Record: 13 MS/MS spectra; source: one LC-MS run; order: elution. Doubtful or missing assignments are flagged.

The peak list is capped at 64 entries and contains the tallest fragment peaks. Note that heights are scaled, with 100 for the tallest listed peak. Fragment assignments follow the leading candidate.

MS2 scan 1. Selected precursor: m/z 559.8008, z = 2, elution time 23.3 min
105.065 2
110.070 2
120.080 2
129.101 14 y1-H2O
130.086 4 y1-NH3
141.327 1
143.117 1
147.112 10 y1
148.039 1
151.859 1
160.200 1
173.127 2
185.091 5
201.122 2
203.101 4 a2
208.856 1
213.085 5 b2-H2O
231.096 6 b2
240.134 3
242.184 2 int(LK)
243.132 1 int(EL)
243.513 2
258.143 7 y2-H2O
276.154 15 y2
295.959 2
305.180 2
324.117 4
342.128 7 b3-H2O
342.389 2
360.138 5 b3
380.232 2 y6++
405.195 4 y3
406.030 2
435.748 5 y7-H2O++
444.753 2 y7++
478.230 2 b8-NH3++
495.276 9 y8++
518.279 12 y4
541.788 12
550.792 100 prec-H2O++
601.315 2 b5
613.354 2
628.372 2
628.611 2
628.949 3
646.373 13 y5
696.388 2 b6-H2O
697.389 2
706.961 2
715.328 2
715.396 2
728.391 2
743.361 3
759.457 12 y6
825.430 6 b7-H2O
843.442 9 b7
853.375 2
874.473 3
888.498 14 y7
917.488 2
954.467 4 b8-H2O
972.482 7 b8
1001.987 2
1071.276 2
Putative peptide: ETELKLEEK
Conf.: very high, 99%
Could also be: none in contention
Molecular formula: C48H83N11O19
Mass error: +0.3 ppm
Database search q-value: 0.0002

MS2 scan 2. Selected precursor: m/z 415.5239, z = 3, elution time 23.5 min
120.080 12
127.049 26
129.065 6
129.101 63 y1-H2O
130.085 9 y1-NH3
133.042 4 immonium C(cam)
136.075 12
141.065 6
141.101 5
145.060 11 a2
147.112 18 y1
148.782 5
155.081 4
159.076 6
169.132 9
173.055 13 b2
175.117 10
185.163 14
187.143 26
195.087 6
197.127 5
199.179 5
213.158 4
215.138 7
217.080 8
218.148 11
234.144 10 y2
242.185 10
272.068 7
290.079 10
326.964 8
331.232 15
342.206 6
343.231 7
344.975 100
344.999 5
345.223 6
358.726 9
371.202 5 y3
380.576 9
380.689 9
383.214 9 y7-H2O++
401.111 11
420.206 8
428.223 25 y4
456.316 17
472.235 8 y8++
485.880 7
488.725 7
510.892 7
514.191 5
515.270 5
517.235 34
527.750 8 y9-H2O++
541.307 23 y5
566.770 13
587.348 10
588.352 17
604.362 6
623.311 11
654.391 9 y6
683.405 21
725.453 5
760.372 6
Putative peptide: GDEC(cam)ELLGHSK
Conf.: very high, 99%
Could also be: none in contention
Molecular formula: C50H81N15O20S
Mass error: -0.3 ppm
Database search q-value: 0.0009

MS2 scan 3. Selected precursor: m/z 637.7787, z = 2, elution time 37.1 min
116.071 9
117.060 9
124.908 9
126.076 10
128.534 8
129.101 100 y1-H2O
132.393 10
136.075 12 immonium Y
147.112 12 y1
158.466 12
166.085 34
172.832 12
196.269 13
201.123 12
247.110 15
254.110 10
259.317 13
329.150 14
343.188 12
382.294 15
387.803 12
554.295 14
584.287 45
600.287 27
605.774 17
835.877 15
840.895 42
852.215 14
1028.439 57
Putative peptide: KC(cam)YEC(cam)DKSGK
Conf.: low, 55%
Could also be: something else (low, 45%)

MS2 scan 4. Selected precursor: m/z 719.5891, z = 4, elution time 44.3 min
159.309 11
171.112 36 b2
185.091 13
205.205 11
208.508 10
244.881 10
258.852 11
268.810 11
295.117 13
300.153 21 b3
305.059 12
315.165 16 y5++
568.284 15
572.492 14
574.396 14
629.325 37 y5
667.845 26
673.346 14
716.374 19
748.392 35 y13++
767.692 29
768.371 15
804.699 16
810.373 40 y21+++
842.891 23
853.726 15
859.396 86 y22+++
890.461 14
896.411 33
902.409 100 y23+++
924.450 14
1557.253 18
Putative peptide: GIEFEDESSDRDARPALETQPQQEK
Conf.: low, 60%
Could also be: something else (low, 40%)

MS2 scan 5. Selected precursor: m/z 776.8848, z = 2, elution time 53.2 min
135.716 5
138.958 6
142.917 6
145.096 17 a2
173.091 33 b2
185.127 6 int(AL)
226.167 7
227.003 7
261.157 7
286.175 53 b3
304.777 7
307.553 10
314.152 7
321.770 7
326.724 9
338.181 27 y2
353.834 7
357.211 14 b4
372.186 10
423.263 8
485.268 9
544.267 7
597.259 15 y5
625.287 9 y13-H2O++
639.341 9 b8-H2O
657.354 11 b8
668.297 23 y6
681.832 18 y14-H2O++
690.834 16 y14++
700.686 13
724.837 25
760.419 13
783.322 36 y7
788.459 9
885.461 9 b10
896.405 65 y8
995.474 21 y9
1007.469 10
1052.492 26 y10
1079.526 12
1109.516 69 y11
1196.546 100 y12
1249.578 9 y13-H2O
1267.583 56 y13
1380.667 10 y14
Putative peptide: TALASGGVLDASGDYR
Conf.: very high, 99%
Could also be: none in contention
Molecular formula: C65H105N19O25
Mass error: +1.4 ppm
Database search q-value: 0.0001

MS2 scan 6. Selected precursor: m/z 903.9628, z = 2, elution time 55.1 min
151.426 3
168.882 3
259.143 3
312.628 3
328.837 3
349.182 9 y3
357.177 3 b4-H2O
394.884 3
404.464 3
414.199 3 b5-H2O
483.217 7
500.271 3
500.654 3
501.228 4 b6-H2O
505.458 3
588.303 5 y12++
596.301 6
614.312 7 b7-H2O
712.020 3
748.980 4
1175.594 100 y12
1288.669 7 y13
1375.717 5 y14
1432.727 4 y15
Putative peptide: SSISGSLPSSGSLQAVSSR
Conf.: high, 90%
Could also be: none in contention
Molecular formula: C73H127N23O30
Mass error: -0.5 ppm
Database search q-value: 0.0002

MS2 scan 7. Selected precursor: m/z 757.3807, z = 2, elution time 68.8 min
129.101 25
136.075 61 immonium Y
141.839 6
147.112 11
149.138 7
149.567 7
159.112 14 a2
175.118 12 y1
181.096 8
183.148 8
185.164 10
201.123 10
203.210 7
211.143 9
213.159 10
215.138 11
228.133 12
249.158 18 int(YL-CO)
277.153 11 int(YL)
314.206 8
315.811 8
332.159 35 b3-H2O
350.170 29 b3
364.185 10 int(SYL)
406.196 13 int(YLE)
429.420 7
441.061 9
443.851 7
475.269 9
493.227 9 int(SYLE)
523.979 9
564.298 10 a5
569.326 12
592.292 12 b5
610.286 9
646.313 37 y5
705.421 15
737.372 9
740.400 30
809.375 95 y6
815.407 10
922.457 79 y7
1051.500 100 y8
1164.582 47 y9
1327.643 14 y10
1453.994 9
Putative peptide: VSYLEIYNEEVR
Conf.: very high, 99%
Could also be: none in contention
Molecular formula: C68H104N16O23
Mass error: +0.5 ppm
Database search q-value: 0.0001

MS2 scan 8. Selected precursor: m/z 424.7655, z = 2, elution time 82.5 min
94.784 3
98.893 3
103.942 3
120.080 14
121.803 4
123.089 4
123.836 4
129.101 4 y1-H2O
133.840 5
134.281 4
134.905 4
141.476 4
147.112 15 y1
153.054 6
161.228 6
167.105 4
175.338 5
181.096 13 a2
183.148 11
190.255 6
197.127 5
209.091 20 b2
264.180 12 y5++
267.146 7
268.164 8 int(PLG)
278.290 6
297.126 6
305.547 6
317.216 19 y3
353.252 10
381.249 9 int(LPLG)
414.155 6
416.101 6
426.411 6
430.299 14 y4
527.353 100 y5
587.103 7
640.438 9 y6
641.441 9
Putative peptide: (pyro)-QPLPLGIK
Conf.: very high, 98%
Could also be: none in contention
Molecular formula: C41H69N9O10
Mass error: -0.3 ppm
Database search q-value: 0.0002

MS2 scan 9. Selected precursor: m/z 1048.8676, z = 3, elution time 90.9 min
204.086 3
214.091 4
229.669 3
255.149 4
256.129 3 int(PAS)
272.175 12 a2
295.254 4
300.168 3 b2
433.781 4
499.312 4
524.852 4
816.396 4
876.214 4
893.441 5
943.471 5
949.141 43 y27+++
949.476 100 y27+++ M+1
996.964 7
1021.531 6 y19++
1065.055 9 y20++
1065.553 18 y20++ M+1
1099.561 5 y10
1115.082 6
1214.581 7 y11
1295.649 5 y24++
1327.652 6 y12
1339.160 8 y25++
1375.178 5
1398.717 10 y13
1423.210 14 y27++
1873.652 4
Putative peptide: WLPASM(ox)NTVSTQSLTLAIDSC(cam)HGTVVALR
Conf.: high, 90%
Could also be: none in contention
Molecular formula: C135H222N38O44S2
Mass error: +2.1 ppm
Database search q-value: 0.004

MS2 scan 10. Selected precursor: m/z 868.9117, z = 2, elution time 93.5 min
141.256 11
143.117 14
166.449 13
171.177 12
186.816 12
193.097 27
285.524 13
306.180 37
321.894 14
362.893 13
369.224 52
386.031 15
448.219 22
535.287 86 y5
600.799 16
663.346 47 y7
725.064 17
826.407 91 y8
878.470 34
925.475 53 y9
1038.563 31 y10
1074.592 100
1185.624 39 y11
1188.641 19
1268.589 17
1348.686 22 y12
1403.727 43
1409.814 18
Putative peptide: DEGSYFLVYGAPGFSK
Conf.: high, 90%
Could also be: none in contention
Molecular formula: C82H113N17O25
Mass error: -0.3 ppm
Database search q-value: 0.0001

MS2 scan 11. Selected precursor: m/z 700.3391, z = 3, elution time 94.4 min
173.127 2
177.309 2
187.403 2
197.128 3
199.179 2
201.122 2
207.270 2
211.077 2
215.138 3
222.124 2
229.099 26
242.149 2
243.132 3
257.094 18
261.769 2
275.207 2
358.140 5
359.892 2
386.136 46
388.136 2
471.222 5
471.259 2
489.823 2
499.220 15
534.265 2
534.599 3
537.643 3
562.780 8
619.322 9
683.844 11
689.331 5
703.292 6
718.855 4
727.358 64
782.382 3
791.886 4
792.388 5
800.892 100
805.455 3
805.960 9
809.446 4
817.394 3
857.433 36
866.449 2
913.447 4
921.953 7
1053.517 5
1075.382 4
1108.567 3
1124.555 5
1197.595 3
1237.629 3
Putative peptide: unassigned

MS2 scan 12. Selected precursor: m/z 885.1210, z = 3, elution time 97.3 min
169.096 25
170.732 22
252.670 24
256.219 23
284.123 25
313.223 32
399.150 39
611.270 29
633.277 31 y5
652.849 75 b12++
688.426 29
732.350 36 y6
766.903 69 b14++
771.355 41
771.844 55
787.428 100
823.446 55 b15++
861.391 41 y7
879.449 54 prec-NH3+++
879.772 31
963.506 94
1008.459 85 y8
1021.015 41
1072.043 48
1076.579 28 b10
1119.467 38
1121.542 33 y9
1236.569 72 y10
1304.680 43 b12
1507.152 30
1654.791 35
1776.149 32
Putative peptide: TSDHRPVVALIDIDIFEVEAEER
Conf.: high, 90%
Could also be: none in contention
Molecular formula: C116H185N31O40
Mass error: +0.6 ppm
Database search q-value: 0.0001

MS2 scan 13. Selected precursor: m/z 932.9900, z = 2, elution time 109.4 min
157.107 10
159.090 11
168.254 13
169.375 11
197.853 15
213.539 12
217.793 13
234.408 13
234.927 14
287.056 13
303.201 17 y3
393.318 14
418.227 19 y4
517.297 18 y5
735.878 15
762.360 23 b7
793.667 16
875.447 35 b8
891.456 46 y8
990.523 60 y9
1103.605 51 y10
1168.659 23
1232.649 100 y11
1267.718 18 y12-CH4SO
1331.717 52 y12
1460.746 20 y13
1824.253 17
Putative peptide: LGFSEVELVQM(ox)VVDGVK
Conf.: very high, 99%
Could also be: none in contention
Molecular formula: C83H137N19O27S
Mass error: +0.1 ppm
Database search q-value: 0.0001

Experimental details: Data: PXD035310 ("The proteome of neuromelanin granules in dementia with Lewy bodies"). Taxonomy: Homo sapiens. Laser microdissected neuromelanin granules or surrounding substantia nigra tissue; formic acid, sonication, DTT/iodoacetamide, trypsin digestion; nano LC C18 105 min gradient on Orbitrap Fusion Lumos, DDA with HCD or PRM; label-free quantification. Enzyme used for proteolysis: trypsin. MS2 spectra: HCD, acquired on Orbitrap Fusion Lumos.